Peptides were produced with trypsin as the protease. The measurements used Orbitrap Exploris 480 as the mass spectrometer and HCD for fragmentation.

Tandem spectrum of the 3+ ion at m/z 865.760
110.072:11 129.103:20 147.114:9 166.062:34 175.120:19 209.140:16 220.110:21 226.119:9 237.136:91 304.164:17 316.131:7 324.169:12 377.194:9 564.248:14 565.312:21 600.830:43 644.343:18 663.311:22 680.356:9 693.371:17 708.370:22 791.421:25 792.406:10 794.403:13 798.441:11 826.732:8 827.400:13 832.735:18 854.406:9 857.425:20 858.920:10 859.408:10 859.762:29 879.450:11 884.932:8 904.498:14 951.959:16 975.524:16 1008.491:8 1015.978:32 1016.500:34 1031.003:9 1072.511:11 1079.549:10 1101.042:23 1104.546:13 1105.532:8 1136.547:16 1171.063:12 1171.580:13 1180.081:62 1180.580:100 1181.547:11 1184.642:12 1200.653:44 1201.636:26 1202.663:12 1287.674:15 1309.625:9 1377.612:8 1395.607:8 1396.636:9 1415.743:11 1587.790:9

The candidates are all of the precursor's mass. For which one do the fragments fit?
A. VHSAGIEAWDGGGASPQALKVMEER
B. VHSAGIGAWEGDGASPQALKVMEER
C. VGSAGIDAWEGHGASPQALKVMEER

B; VHSAGIGAWEGDGASPQALKVMEER. Matched b and y ions per candidate: 23 for A, 28 for B and 16 for C.

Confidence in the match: 99%
Peak identities: 110.072 = imm(H) | 175.120 = y1 | 209.140 = a2 | 226.119 = internal-PQ | 237.136 = b2 | 304.164 = y2 | 316.131 = internal-WE | 324.169 = b3 | 377.194 = b4-18 | 564.248 = y4 | 565.312 = b6 | 600.830 = y10(2+) | 644.343 = y11(2+) | 663.311 = y5 | 693.371 = b8 | 708.370 = y13(2+) | 791.421 = y6 | 794.403 = y15(2+) | 832.735 = y24(3+) | 858.920 = y16(2+) | 859.762 = p-18(3+) | 879.450 = b9 | 904.498 = y7 | 951.959 = y17(2+) | 975.524 = y8 | 1008.491 = b10 | 1015.978 = y19(2+) | 1072.511 = y20(2+) | 1101.042 = y21(2+) | 1136.547 = y22(2+) | 1171.063 = y23-18(2+) | 1171.580 = y23-17(2+) | 1180.081 = y23(2+) | 1180.580 = y23(2+) 13C | 1200.653 = y10 | 1287.674 = y11 | 1377.612 = b15-18 | 1415.743 = y13 | 1587.790 = y15